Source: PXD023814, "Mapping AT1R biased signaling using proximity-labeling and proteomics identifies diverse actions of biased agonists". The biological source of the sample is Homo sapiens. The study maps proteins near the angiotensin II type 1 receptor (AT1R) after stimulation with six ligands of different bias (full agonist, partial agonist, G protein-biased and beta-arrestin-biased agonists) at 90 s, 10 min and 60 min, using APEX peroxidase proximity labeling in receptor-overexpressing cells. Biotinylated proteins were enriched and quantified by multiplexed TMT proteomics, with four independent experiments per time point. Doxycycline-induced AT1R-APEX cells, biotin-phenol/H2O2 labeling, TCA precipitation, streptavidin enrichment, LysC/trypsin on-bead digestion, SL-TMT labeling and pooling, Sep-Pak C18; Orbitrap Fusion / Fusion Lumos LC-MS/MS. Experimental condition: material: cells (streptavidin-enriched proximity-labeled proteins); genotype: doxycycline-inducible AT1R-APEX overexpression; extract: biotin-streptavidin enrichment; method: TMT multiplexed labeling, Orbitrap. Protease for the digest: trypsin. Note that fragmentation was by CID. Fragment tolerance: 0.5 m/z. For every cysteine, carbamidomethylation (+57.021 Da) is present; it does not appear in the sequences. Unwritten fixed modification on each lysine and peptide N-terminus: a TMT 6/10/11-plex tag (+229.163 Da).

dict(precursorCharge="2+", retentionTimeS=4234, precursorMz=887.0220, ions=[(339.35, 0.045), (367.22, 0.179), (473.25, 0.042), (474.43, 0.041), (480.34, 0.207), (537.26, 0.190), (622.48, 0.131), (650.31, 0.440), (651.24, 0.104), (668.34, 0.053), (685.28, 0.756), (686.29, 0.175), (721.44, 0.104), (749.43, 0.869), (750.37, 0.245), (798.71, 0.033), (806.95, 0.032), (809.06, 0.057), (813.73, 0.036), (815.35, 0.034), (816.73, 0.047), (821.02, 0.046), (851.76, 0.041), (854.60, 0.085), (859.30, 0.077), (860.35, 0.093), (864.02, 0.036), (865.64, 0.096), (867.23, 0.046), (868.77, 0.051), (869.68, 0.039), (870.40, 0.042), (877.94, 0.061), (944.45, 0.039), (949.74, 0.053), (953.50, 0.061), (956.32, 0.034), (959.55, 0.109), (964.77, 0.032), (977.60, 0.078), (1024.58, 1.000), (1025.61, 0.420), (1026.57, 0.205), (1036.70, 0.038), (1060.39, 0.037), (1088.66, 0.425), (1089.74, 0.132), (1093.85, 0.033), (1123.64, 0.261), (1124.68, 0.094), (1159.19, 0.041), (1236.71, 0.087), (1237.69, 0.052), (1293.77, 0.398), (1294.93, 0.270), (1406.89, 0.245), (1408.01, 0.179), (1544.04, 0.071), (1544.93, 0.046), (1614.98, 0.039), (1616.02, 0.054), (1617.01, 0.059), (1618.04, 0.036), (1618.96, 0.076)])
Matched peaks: 685.28 [y6], 1024.58 [y9 +PLE], 1123.64 [y10 +V], 1236.71 [y11 +L], 1293.77 [y12 +G], 1406.89 [y13 +L], 367.22 [b1 +H], 480.34 [b2 +L], 537.26 [b3 +G], 650.31 [b4 +L], 749.43 [b5 +V], 959.55 [b7 +PL], 1088.66 [b8 +E], 668.34 [y6-NH3], 339.35 [a1], 622.48 [a4], 721.44 [a5], 877.94 [precursor-H2O++], 651.24 [b4 isotope], 686.29 [y6 isotope], 750.37 [b5 isotope], 1025.61 [y9 isotope], 1089.74 [b8 isotope], 1124.68 [y10 isotope], 1237.69 [y11 isotope], 1294.93 [y12 isotope], 1408.01 [y13 isotope]
Candidate sequences:
* HLGLVPLEPGGWLR (prob. 99%)
Modified residues: only the fixed ones
Elemental formula: C81[13C]4H134N21[15N]O19
Error: -0.3 ppm
Bonds covered: 7 of 13
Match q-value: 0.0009
Source protein: Insulin receptor substrate 4 (IRS4, O14654)
Location: 360-373
Taxon: Homo sapiens